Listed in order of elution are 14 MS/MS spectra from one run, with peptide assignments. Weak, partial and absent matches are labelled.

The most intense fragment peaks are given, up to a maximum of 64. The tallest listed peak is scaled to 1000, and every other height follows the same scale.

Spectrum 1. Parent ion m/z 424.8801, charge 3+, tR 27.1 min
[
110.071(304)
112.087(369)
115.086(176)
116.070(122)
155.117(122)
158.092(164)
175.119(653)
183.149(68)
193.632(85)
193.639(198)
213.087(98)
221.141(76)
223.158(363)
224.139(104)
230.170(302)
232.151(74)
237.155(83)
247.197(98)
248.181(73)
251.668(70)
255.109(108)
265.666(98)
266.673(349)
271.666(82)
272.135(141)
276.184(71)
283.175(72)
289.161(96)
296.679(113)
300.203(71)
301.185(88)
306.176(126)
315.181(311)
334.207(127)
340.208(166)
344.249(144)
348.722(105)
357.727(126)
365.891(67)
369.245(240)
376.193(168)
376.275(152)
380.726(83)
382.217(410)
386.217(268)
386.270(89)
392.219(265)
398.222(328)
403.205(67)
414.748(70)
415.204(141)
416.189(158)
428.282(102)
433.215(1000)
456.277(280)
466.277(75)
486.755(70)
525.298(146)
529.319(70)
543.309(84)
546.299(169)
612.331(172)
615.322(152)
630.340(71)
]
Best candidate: (tmt)-RSS(ph)SLGSNR
Probability: 0.50
Other possibilities: (tmt)-RSSS(ph)LGSNR, probability 0.45
Fragment ions (top candidate):
immonium R-NH3: 112.09
y1-NH3: 158.09
y1: 175.12
b1++: 193.64
intact tag: 230.17
b2++: 237.16
b3-H3PO4++: 271.67
y2-NH3: 272.14
y2: 289.16
b4-H3PO4++: 315.18
y3: 376.19
b1: 386.27
precursor-H3PO4+++: 392.22
y4-H2O: 415.20
y4-NH3: 416.19
y4: 433.22
b2-NH3: 456.28
y5: 546.30
y6-H2O: 615.32

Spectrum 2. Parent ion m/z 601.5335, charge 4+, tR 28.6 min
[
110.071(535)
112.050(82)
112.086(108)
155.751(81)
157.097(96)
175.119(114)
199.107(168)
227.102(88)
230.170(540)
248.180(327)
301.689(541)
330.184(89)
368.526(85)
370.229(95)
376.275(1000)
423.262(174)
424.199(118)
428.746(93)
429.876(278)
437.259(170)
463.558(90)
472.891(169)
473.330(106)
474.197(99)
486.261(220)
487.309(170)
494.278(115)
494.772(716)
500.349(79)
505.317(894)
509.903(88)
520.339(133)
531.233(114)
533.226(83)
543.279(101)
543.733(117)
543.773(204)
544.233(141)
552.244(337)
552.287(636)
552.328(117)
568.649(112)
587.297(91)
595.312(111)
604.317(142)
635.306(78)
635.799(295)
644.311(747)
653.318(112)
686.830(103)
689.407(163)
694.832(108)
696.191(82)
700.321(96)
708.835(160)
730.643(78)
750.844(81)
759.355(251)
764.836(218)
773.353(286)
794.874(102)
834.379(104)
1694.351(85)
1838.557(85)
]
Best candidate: (tmt)-RRGHHDDS(ph)DEEASPEK(tmt)
Probability: 0.99
Other possibilities: none close
Fragment ions:
immonium H: 110.07
immonium R-NH3: 112.09
internal PE-CO: 199.11
internal PE: 227.10
intact tag: 230.17
y3++: 301.69
b6+++: 330.18
b7+++: 368.53
y1: 376.28
b5-NH3++: 428.75
b5++: 437.26
b6-NH3++: 486.26
y2-H2O: 487.31
b6++: 494.77
y2: 505.32
b7-H2O++: 543.28
b7-NH3++: 543.77
b7++: 552.29
b9-H3PO4++: 644.31
y4: 689.41
b10-H3PO4++: 708.84
b11-H3PO4++: 773.35

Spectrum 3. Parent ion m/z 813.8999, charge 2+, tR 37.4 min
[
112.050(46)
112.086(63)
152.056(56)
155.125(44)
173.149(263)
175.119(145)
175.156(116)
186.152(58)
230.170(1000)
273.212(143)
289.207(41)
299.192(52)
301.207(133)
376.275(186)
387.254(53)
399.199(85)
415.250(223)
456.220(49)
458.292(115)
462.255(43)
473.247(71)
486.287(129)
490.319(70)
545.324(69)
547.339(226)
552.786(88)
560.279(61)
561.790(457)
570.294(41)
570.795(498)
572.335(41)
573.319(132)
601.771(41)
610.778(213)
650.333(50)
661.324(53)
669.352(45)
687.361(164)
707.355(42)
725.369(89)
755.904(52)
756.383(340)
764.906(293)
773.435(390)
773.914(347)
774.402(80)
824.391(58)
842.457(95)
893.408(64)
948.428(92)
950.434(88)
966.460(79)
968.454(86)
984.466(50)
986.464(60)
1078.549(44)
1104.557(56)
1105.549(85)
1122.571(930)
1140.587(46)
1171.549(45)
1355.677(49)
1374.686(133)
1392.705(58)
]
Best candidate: (tmt)-ANASNS(ph)PEGNK(tmt)
Probability: 0.99
Other possibilities: none close
Fragment ions:
intact tag: 230.17
a1: 273.21
b1: 301.21
y1: 376.28
a2: 387.25
b2: 415.25
a3: 458.29
b3: 486.29
y2: 490.32
a4: 545.32
y3: 547.34
b4: 573.32
b5-H2O: 669.35
b5: 687.36
b6-H3PO4: 756.38
precursor-H3PO4++: 764.91
y5: 773.44
y6-H3PO4: 842.46

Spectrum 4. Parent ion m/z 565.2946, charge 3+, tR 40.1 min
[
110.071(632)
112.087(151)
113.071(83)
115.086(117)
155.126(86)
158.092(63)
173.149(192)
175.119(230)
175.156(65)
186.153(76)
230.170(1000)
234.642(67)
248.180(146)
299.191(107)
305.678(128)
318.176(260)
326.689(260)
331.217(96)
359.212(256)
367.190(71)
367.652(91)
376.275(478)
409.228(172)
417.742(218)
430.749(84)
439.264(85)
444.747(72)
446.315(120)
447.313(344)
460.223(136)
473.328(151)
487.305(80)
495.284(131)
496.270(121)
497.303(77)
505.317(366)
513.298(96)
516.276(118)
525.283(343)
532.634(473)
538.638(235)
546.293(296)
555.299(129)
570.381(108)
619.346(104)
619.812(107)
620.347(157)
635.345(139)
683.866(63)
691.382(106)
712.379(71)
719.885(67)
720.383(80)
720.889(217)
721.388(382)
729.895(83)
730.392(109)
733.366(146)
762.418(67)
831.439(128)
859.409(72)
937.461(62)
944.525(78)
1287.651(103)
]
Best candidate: (tmt)-EHRLS(ph)AADEK(tmt)
Probability: 0.99
Other possibilities: none close
Fragment ions:
immonium H: 110.07
immonium R-NH3: 112.09
intact tag: 230.17
b3-NH3++: 318.18
b3++: 326.69
a1: 331.22
b1: 359.21
y1: 376.28
b5-H3PO4++: 417.74
y2-H2O: 487.31
b2: 496.27
y2: 505.32
precursor-H3PO4+++: 532.63
b8-H3PO4++: 546.29
y9-H3PO4++: 619.35
y3: 620.35
b3-NH3: 635.35
y4: 691.38
y5: 762.42
y6-H3PO4: 831.44
y7-H3PO4: 944.53

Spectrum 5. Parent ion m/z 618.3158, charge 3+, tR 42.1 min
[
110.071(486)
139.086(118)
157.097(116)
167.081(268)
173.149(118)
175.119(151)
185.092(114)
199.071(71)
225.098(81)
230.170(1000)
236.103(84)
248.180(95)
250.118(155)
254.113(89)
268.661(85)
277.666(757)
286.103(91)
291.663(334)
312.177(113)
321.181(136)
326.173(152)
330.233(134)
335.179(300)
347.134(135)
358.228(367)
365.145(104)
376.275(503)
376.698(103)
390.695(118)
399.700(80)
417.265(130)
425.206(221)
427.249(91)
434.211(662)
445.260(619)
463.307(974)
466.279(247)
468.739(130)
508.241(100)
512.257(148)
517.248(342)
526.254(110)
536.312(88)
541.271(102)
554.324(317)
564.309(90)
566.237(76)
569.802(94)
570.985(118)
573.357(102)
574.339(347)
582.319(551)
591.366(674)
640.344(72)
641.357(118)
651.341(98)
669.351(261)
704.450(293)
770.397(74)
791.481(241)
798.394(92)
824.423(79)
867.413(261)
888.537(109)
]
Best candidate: (tmt)-QSHSES(ph)PSLQSK(tmt)
Probability: 0.90
Other possibilities: none close
Fragment ions:
immonium H: 110.07
internal PS-CO: 157.10
internal PS-H2O: 167.08
internal PS: 185.09
internal SH: 225.10
intact tag: 230.17
b3++: 291.66
b4-H2O++: 326.17
a1: 330.23
b4++: 335.18
b1: 358.23
y1: 376.28
b5-H2O++: 390.70
b5++: 399.70
a2: 417.27
b2-H2O: 427.25
b6-H3PO4++: 434.21
b2: 445.26
y2: 463.31
b8-H3PO4++: 526.25
a3: 554.32
b3-H2O: 564.31
b8-H2O++: 566.24
y3-H2O: 573.36
y3-NH3: 574.34
b3: 582.32
y3: 591.37
a4: 641.36
b4-H2O: 651.34
b4: 669.35
y4: 704.45
a5: 770.40
y5: 791.48
b5: 798.39
b6-H3PO4: 867.41
y6: 888.54

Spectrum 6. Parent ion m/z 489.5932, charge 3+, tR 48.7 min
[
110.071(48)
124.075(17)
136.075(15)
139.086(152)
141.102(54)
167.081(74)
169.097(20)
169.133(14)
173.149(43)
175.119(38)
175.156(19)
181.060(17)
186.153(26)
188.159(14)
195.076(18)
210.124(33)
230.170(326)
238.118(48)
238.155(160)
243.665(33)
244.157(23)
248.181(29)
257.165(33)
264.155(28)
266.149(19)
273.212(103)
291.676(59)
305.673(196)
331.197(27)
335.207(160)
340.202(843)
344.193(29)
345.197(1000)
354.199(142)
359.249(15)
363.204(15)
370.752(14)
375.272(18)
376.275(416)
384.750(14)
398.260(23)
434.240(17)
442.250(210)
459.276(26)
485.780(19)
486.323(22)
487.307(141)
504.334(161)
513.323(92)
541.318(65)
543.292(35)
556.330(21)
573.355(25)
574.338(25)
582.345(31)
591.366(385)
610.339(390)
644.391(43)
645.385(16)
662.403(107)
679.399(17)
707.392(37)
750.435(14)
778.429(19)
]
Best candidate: (tmt)-DPVS(ph)PASQK(tmt)
Probability: 0.99
Other possibilities: none close
Fragment ions:
internal PA-CO: 141.10
internal PA: 169.10
intact tag: 230.17
y2-NH3++: 244.16
b1: 345.20
y1-NH3: 359.25
y1: 376.28
b2: 442.25
y2-H2O: 486.32
y2-NH3: 487.31
y2: 504.33
a3: 513.32
b3: 541.32
y3-H2O: 573.36
y3-NH3: 574.34
y3: 591.37
b4-H3PO4: 610.34
y4-H2O: 644.39
y4: 662.40
b5-H3PO4: 707.39
b6-H3PO4: 778.43

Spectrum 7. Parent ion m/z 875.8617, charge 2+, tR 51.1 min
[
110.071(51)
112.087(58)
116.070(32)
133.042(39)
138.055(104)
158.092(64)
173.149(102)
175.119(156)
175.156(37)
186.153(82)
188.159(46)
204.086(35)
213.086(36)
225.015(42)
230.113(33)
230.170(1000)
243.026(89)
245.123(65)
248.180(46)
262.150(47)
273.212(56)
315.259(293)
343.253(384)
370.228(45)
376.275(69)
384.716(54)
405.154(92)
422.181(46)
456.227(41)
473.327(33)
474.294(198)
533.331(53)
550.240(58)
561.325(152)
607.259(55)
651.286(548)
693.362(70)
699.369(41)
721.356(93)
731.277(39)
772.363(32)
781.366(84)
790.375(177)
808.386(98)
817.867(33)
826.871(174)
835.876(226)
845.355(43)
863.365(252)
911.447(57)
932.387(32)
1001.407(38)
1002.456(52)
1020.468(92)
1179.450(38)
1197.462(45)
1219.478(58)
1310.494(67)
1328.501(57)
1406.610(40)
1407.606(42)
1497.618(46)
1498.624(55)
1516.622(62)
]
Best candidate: (tmt)-IMSC(cam)S(ph)PDTQC(cam)SR
Probability: 0.99
Other possibilities: none close
Fragment ions:
immonium R-NH3: 112.09
immonium C(cam): 133.04
y1-NH3: 158.09
y1: 175.12
internal PD: 213.09
internal TQ: 230.11
intact tag: 230.17
y2-NH3: 245.12
y2: 262.15
a1: 315.26
b1: 343.25
y3-NH3: 405.15
y3: 422.18
b2: 474.29
a3: 533.33
y4: 550.24
b3: 561.33
y5: 651.29
a4: 693.36
b4: 721.36
b5-H3PO4: 790.38
precursor-H3PO4++: 826.87
y7-H2O: 845.36
y7: 863.37
y8-H3PO4: 932.39
b7-H3PO4: 1002.46
y10-H3PO4: 1179.45
y11-H3PO4: 1310.49

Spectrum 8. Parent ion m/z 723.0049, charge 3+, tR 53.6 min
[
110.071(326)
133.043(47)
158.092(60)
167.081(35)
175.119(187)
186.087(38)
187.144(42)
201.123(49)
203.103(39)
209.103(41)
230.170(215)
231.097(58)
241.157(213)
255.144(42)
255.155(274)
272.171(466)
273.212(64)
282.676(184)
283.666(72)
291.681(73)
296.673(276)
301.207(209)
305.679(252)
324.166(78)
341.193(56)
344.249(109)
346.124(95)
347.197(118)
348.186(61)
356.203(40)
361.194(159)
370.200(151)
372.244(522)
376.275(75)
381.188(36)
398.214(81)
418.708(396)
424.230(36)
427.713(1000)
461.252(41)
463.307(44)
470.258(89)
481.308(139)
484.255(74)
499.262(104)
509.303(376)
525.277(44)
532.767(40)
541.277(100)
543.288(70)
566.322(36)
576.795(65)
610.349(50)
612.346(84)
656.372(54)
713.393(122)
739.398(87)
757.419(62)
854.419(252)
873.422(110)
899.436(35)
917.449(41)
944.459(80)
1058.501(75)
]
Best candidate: (tmt)-AAHTEDINAC(cam)TLTTS(ph)PR
Probability: 0.95
Other possibilities: none close
Fragment ions:
immonium H: 110.07
immonium C(cam): 133.04
y1-NH3: 158.09
y1: 175.12
internal NA: 186.09
internal TT: 203.10
internal AH: 209.10
intact tag: 230.17
internal TE: 231.10
y2-NH3: 255.14
b3++: 255.16
y2: 272.17
a1: 273.21
b4-H2O++: 296.67
b1: 301.21
b4++: 305.68
y3-H3PO4: 341.19
a2: 344.25
internal TED: 346.12
b5-H2O++: 361.19
b5++: 370.20
b2: 372.24
b6-H2O++: 418.71
b6++: 427.71
a3: 481.31
b7++: 484.26
b3: 509.30
b8-NH3++: 532.77
b8++: 541.28
y5-H3PO4: 543.29
b9++: 576.80
b4: 610.35
y6-H3PO4: 656.37
b5: 739.40
y7-H3PO4: 757.42
b6: 854.42
b15-H3PO4++: 899.44
y8-H3PO4: 917.45

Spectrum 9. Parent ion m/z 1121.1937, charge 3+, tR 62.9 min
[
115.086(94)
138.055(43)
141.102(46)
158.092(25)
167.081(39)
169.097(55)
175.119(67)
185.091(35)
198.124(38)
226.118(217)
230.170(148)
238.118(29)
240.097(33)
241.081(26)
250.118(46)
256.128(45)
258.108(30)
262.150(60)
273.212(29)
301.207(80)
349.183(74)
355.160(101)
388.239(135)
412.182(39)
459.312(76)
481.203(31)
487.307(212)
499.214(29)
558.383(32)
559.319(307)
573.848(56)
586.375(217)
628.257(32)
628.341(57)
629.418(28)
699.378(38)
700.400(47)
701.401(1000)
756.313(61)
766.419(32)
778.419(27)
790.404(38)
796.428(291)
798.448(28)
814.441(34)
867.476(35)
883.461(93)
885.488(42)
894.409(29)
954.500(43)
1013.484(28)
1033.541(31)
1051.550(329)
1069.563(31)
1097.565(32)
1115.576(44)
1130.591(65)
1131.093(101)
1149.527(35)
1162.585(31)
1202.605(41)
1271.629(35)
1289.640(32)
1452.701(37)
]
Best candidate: (tmt)-ASVVDPSTESSPAPQEGSEQPASPAS(ph)PLSSR
Probability: 0.99
Other possibilities: none close
Fragment ions:
internal PA-CO: 141.10
y1-NH3: 158.09
internal PS-H2O: 167.08
internal PA: 169.10
y1: 175.12
internal PS: 185.09
internal PQ-CO: 198.12
internal PQ: 226.12
intact tag: 230.17
internal SPA-H2O: 238.12
internal QE-H2O: 240.10
internal SPA: 256.13
internal QE: 258.11
y2: 262.15
a1: 273.21
b1: 301.21
y3: 349.18
internal PQE: 355.16
b2: 388.24
internal PQEG: 412.18
a3: 459.31
b3: 487.31
internal PQEGS: 499.21
a4: 558.38
y5: 559.32
b4: 586.38
internal PQEGSE: 628.26
y6-H3PO4: 628.34
y7-H3PO4: 699.38
b5: 701.40
y8-H3PO4: 796.43
b6: 798.45
b7-H2O: 867.48
y9-H3PO4: 883.46
b7: 885.49
y8: 894.41
y10-H3PO4: 954.50
y11-H3PO4: 1051.55
b9-H2O: 1097.57
b9: 1115.58
y11: 1149.53
b10: 1202.61
b11-H2O: 1271.63
b11: 1289.64
y15-H3PO4: 1452.70

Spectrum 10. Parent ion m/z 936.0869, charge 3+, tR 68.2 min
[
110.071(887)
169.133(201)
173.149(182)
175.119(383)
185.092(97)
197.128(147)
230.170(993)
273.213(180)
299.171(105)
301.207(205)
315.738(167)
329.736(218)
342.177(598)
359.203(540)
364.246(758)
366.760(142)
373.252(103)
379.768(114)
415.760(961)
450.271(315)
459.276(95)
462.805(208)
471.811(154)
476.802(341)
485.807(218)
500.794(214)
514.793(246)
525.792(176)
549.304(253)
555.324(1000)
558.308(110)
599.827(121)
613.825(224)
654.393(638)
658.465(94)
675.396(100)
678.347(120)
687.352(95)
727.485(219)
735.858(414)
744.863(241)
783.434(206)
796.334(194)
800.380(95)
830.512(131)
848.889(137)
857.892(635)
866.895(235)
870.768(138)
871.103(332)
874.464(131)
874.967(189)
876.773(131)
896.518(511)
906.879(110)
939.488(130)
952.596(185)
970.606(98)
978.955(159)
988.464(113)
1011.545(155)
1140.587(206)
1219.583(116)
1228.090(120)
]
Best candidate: unidentified

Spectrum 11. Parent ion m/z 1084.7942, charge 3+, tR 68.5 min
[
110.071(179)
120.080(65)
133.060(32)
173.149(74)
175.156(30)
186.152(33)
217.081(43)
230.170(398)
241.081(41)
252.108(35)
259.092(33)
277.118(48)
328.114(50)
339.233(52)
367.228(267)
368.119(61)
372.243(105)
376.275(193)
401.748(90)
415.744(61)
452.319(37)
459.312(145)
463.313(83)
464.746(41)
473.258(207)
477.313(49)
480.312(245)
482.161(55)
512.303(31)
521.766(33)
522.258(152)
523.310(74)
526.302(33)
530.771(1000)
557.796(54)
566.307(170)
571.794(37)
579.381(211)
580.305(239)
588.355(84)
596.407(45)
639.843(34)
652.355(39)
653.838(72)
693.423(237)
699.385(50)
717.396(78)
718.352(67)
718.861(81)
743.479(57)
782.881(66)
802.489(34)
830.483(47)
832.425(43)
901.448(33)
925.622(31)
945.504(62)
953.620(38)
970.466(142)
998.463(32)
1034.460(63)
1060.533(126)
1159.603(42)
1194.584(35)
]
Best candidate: (tmt)-HIVNHDDVFEESEELS(ph)S(ph)DEEM(ox)K(tmt)
Probability: 0.50
Other possibilities: (tmt)-HIVNHDDVFEES(ph)EELS(ph)SDEEM(ox)K(tmt), probability 0.25; (tmt)-HIVNHDDVFEES(ph)EELSS(ph)DEEM(ox)K(tmt), probability 0.25
Fragment ions (top candidate):
immonium H: 110.07
immonium F: 120.08
internal ES: 217.08
intact tag: 230.17
internal EE-H2O: 241.08
internal NH: 252.11
internal EE: 259.09
internal FE: 277.12
a1: 339.23
b1: 367.23
internal HDD: 368.12
y1: 376.28
b5++: 415.74
a2: 452.32
y2-CH4SO: 459.31
b6-NH3++: 464.75
b6++: 473.26
b2: 480.31
internal NHDD: 482.16
b7-H2O++: 521.77
b7-NH3++: 522.26
y2: 523.31
b7++: 530.77
b8-NH3++: 571.79
b3: 579.38
b8++: 580.31
y3-CH4SO: 588.36
y3: 652.36
b9++: 653.84
b4: 693.42
y4-CH4SO: 717.40
b11++: 782.88
a5: 802.49
b5: 830.48
y5-CH4SO: 832.43
b6: 945.50
b7: 1060.53
b8: 1159.60

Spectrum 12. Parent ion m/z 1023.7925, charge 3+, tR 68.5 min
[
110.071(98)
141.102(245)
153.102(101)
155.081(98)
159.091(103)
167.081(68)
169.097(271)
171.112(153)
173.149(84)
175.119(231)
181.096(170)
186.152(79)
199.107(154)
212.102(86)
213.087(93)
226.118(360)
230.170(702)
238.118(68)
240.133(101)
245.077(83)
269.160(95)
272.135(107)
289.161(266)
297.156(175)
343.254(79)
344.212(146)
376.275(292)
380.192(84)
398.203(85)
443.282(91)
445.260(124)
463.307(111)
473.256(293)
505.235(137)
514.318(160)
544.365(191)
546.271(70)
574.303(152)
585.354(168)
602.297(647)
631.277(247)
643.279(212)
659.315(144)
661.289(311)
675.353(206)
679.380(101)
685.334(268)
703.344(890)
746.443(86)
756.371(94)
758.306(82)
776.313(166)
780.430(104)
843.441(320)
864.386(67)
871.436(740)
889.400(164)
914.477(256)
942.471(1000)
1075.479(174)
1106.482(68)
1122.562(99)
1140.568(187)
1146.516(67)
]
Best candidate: (tmt)-NEETPAAPTPAGATGGSSAWLDSS(ph)SENR
Probability: 0.60
Other possibilities: (tmt)-NEETPAAPTPAGATGGSSAWLDS(ph)SSENR, probability 0.35
Fragment ions (top candidate):
internal PA-CO: 141.10
immonium W: 159.09
internal PA: 169.10
internal TP-CO: 171.11
y1: 175.12
internal TP-H2O: 181.10
internal TP: 199.11
internal PAG: 226.12
intact tag: 230.17
internal PAA: 240.13
y2-NH3: 272.14
y2: 289.16
internal PAGA: 297.16
b1: 344.21
internal PAGAT: 398.20
a2: 445.26
b2: 473.26
y4: 505.24
a3: 574.30
b3: 602.30
y6-H3PO4: 661.29
a4: 675.35
b4-H2O: 685.33
b4: 703.34
y7-H3PO4: 776.31
a6: 843.44
b6: 871.44
y8-H3PO4: 889.40
a7: 914.48
b7: 942.47
y9-H3PO4: 1075.48
b9-H2O: 1122.56
b9: 1140.57
y10-H3PO4: 1146.52

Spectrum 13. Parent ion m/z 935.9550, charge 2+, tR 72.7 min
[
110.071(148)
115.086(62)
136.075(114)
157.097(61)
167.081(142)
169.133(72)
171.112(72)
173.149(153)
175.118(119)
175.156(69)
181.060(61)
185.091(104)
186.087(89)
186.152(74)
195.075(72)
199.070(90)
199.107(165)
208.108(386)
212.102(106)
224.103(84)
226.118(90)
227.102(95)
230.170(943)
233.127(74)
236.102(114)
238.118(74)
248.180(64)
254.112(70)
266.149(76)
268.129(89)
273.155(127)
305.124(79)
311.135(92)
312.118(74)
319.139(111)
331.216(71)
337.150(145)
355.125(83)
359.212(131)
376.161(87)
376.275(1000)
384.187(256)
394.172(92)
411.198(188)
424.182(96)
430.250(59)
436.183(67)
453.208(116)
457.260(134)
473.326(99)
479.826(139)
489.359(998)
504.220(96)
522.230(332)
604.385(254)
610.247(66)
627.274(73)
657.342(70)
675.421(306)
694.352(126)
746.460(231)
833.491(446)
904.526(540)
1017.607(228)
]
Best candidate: (ac)-SSSS(ph)PTGQIASAADIK(tmt)
Probability: 0.60
Other possibilities: (ac)-SS(ph)SSPTGQIASAADIK(tmt), probability 0.10; (ac)-S(ph)SSSPTGQIASAADIK(tmt), probability 0.10; (ac)-SSSSPT(ph)GQIASAADIK(tmt), probability 0.10
Fragment ions (top candidate):
b2-H2O: 199.07
intact tag: 230.17
y1: 376.28
internal PTGQ: 384.19
y2: 489.36
y3: 604.39
y4: 675.42
y5: 746.46
y6: 833.49
y7: 904.53
y8: 1017.61

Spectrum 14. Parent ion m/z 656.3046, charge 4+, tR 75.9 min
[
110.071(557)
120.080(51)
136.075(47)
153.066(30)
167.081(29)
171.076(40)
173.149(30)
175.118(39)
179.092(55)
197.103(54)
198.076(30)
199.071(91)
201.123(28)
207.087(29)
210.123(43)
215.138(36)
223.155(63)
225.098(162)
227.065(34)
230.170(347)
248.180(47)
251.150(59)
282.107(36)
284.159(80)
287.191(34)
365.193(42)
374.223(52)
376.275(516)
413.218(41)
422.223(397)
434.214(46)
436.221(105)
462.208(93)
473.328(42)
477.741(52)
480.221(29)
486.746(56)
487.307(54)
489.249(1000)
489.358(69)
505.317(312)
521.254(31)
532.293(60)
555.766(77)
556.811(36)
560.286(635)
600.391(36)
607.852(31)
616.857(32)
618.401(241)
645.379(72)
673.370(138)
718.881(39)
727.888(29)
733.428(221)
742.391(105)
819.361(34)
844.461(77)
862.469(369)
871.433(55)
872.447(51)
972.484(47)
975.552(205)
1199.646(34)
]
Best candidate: (tmt)-GSDALS(ph)ETSS(ph)VSHIEDLEK(tmt)
Probability: 0.55
Other possibilities: (tmt)-GSDALS(ph)ETS(ph)SVSHIEDLEK(tmt), probability 0.40; (tmt)-GSDALS(ph)ETSSVS(ph)HIEDLEK(tmt), probability 0.05
Fragment ions (top candidate):
immonium H: 110.07
internal SH-CO: 197.10
internal SH-H2O: 207.09
internal HI-CO: 223.16
internal SH: 225.10
intact tag: 230.17
internal HI: 251.15
b1: 287.19
b2: 374.22
y1: 376.28
y2-H2O: 487.31
b3: 489.25
y2: 505.32
a4: 532.29
y7++: 556.81
b4: 560.29
y3-H2O: 600.39
y3: 618.40
a5: 645.38
b5: 673.37
y11-H3PO4++: 727.89
y4: 733.43
b6-H3PO4: 742.39
y5-H2O: 844.46
y5: 862.47
b7-H3PO4: 871.43
b8-H3PO4: 972.48
y6: 975.55
y8: 1199.65

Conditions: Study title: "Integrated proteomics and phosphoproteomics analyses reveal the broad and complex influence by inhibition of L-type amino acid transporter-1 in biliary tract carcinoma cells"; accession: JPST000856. Sample: Homo sapiens. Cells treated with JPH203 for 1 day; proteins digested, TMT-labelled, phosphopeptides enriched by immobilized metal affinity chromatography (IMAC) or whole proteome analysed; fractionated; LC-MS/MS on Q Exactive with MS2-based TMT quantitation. Sample conditions: strain: HuCCT1; material: biliary tract cancer cells; extract: IMAC phosphopeptide enrichment. The protease here was trypsin. Acquired on Q Exactive.